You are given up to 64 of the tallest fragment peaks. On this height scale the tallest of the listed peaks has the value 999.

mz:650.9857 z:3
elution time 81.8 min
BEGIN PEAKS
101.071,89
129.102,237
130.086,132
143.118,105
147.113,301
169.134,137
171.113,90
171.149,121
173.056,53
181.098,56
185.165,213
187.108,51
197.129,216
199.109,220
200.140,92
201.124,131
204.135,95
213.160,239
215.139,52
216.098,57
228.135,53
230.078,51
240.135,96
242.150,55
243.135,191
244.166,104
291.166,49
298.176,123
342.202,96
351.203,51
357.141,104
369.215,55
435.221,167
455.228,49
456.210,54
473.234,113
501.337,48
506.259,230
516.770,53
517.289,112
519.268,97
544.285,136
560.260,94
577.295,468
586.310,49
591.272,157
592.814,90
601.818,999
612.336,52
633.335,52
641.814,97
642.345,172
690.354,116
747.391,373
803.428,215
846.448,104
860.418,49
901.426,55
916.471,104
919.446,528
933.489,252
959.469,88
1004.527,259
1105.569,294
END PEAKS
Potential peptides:
#1 QSSAVSTSGNLN(deam)GGIAAGSSGK (prob. 98%)
Modifications: deamidation on N12; Monoisotopic mass: 1949.9290 Da; Mass error: +3.2 ppm; Matched intensity: 37%; Source protein: Set1/Ash2 histone methyltransferase complex subunit ASH2 (ASH2L, Q9UBL3); Location: 273-294; Order not shown by the fragments: Q1-S2, S3-V5, T7-N10, N12-G13, G14-I15, G18-S19
Fragment matches:
a(1) 101.071
y(1)-H2O 129.102
y(1)-NH3 130.086
y(1) 147.113
y(2)-NH3 187.108
y(2) 204.135
b(2) 216.098
GGI internal 228.135
N(deam)GG internal 230.078
GIA internal 242.150
y(3) 291.166
b(4)-NH3 357.141
y(5) 435.221
b(5)-H2O 455.228
b(5)-NH3 456.210
b(5) 473.234
y(6) 506.259
y(12)++ 516.770
b(6) 560.260
y(7) 577.295
y(9) 747.391
y(11)-H2O 901.426
y(11) 919.446

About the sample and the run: The origin of the sample is Homo sapiens. The sample: material: colorectal tissue, microdissected cells (FFPE); clinical group: cancer. The proteins were cleaved with trypsin. The method of fragmentation was HCD.